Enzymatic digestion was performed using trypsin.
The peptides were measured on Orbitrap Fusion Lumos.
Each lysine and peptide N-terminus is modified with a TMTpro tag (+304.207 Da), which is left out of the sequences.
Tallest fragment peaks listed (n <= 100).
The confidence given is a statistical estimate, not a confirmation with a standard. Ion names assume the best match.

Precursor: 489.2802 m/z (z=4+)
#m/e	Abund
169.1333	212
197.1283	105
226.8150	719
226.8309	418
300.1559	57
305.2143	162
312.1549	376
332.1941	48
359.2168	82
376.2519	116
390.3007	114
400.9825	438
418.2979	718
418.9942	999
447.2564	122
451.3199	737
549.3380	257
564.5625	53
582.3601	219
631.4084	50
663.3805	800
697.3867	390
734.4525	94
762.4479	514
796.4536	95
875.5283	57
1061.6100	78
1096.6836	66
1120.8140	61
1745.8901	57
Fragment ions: 451.32 = y1 +K, 582.36 = y2 +M, 697.39 = y3 +D, 796.45 = y4 +V, 447.26 = y5++ +P, 418.30 = b1 +I, 549.34 = b2 +M, 663.38 = b3 +N, 762.45 = b4 +V, 875.53 = b5 +L, 390.30 = a1, 734.45 = a4, 169.13 = internal PV-CO, 197.13 = internal PV, 300.16 = internal LGE, 312.15 = internal PVD, 305.21 = intact tag
Plausible peptides:
  IMNVLGEPVDMK: very high
Mods: only the fixed ones
Molecular formula: C74[13C]14H150N16[15N]4O24S2
Mass error: -0.4 ppm
Intensity explained: 61%
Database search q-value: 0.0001
Observed mass: 1953.092 Da
Stretches of unproven order: G6-E7